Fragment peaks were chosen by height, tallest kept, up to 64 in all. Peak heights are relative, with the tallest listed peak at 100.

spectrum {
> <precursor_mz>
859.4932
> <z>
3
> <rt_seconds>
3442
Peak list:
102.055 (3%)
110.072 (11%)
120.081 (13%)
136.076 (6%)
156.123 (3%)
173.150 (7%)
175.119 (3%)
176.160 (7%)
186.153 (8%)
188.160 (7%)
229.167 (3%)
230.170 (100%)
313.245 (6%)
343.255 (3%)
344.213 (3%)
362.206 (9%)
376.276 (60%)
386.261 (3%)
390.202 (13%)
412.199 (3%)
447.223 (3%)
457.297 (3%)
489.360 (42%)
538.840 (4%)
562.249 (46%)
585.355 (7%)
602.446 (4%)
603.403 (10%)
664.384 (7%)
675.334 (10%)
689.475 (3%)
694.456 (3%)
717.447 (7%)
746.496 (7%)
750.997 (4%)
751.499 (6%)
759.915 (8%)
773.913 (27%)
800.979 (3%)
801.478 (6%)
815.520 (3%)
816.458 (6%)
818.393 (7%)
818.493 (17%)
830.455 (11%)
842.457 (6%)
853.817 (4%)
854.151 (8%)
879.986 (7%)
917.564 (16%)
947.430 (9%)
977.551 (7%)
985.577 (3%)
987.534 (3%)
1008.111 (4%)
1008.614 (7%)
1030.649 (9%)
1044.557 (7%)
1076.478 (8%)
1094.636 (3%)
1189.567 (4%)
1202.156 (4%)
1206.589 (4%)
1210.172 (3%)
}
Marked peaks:
102.055  Imm-E
230.170  whole tag
362.206  a1
376.276  y1
390.202  b1
447.223  b2
489.360  y2
562.249  b3
603.403  y3
675.334  b4
694.456  y8²⁺
717.447  y4
750.997  y9²⁺
751.499  y9²⁺ isotope
773.913  b9²⁺
815.520  y10²⁺
818.393  b5
818.493  y5
830.455  b10²⁺
853.817  precursor-NH3³⁺
854.151  precursor-NH3³⁺ isotope
879.986  b11²⁺
917.564  y6
947.430  b6
987.534  b13²⁺
1008.111  y13²⁺
1008.614  y13²⁺ isotope
1030.649  y7
1044.557  b14²⁺
1076.478  b7
1189.567  b8
Assignment: [TMT6plex]-C[Carbamidomethyl]GDLE[Methyl]EELK[TMT6plex]IVTNNLK[TMT6plex] - 90%
Mods: a TMT 6/10/11-plex tag on the N-terminus, carbamidomethylation on C1, methylation on E5, a TMT 6/10/11-plex tag on K9 and a TMT 6/10/11-plex tag on K16
Theoretical neutral mass: 2575.4500 Da
Mass error: +3.0 ppm
Intensity explained: 73%
Protein match: Tropomyosin beta chain (Tpm2, P58774)
Residues: 190-205
Species: Mus musculus
Observed mass: 2575.458 Da
Stretches of unproven order: none

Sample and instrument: Organism(s): Mus musculus. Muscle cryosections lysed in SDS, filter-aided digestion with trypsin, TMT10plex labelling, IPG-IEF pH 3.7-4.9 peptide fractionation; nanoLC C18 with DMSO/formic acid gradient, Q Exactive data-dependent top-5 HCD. Sample details: strain: C57BL/6 background; material: tibialis anterior muscle; health: mixed: healthy and Duchenne muscular dystrophy models; multiplexed genotypes: wild type, mdx, mdx52 (3 mice each); fraction: IEF fraction 64. Digestion enzyme: trypsin. Run on Q Exactive, fragmented with HCD.